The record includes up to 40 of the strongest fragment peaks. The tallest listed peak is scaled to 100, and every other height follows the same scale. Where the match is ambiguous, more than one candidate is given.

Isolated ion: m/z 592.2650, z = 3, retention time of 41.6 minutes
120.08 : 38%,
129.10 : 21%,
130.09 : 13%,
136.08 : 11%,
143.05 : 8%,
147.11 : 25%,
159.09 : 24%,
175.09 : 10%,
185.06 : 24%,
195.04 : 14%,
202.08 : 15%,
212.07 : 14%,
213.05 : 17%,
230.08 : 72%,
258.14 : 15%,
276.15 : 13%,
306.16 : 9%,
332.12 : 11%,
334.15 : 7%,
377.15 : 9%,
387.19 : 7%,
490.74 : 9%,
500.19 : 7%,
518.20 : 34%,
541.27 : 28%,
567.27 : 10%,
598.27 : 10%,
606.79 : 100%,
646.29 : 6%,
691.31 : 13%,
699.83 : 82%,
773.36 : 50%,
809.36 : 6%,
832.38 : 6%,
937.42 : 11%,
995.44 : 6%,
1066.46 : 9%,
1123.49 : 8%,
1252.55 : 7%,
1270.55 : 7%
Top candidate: DNFWMTRQEYQEK
ID confidence: 0.99
Modified residues: none; Formula: C78H111N21O25S; Precursor error: -2.8 ppm; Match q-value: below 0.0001; Species: Homo sapiens
What each peak is:
- 120.08: imm. F
- 129.10: y1-H2O
- 130.09: y1-NH3
- 136.08: imm. Y
- 147.11: y1
- 159.09: imm. W
- 202.08: a2
- 212.07: b2-H2O
- 213.05: b2-NH3
- 230.08: b2
- 258.14: y2-H2O
- 276.15: y2
- 306.16: int FW-CO
- 334.15: int FW
- 377.15: b3
- 387.19: y3-NH3
- 490.74: y7++
- 541.27: y8++
- 567.27: y4
- 598.27: y9-NH3++
- 606.79: y9++
- 691.31: y10-NH3++
- 699.83: y10++
- 773.36: y11++

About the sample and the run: Species listed for the study: Homo sapiens and Mus musculus. Sample details: strain: C57BL/6; material: cerebellum; genotype: Sacs knockout; extract: whole tissue lysate (8 M urea); method: Orbitrap Exploris 480. Proteins were subjected to digestion with trypsin. Ions fragmented via HCD.